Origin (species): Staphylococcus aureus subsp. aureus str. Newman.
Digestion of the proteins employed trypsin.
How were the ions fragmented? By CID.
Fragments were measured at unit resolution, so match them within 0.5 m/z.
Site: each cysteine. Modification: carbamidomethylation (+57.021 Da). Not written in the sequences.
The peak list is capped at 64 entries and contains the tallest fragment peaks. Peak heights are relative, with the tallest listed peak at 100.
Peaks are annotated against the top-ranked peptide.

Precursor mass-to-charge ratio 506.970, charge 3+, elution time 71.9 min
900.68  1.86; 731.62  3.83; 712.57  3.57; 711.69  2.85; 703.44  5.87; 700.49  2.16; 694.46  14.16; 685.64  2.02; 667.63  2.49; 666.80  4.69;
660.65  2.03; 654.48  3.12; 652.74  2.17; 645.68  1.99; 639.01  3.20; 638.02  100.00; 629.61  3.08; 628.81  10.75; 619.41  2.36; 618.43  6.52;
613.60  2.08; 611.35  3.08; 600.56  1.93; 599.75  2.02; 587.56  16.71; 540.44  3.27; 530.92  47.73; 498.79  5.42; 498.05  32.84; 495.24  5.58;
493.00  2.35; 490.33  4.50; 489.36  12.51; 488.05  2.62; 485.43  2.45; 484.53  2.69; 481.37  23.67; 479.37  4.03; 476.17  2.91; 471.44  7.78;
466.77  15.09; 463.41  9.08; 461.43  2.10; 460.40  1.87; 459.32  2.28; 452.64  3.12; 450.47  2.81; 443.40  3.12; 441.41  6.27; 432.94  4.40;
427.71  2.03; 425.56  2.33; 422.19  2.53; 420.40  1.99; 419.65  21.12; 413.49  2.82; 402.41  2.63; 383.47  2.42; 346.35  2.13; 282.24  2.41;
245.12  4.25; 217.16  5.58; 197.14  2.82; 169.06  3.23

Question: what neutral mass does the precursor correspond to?
Subtract 1.00728 from the m/z and multiply the result by 3: 1517.888 Da.

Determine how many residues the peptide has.
Its length is 13 residues.

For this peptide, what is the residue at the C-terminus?
Arginine, R.

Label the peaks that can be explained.
y6^2+ 402.41, y9^2+ 530.92, y10^2+ 587.56, y11^2+ 638.02, y12^2+ 703.44, b2 245.12, b4 459.32, b11^2+ 611.35, y11-18^2+ 628.81, y11-18^3+ 419.65, y12-18^2+ 694.46, y12-18^3+ 463.41, a2 217.16, y8^2+ or b9-18^2+ 481.37

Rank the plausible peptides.
LMTIVGTR[Label:13C(6)15N(4)]PEIIR[Label:13C(6)15N(4)], 99%